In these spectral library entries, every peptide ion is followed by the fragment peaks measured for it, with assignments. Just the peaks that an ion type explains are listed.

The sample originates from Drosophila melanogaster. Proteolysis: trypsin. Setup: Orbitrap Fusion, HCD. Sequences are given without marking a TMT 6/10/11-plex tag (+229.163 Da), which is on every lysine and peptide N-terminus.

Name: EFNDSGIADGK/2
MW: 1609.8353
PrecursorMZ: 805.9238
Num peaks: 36
120.080 2 imm(F)
230.170 83 intact tag
331.217 21 a1
359.212 40 b1
376.274 16 y1
433.296 100 y2
478.285 8 a2
506.280 13 b2
548.322 14 y3
592.328 5 a3
619.359 24 y4
620.322 12 b3
717.339 2 b4-H2O
732.444 5 y5
735.349 61 b4
789.465 11 y6
794.386 3 a5
796.917 10 p-H2O(2+)
797.412 12 p-NH3(2+)
822.381 11 b5
851.408 3 a6
858.485 2 y7-H2O
861.392 2 b6-H2O
876.497 34 y7
879.403 24 b6
964.491 14 a7
991.522 8 y8
992.484 17 b7
1063.522 10 b8
1105.564 8 y9
1160.536 2 b9-H2O
1161.526 4 b9-NH3
1178.549 35 b9
1235.564 2 b10
1236.564 2 b10 isotope
1252.635 9 y10
Chance of being right: 99%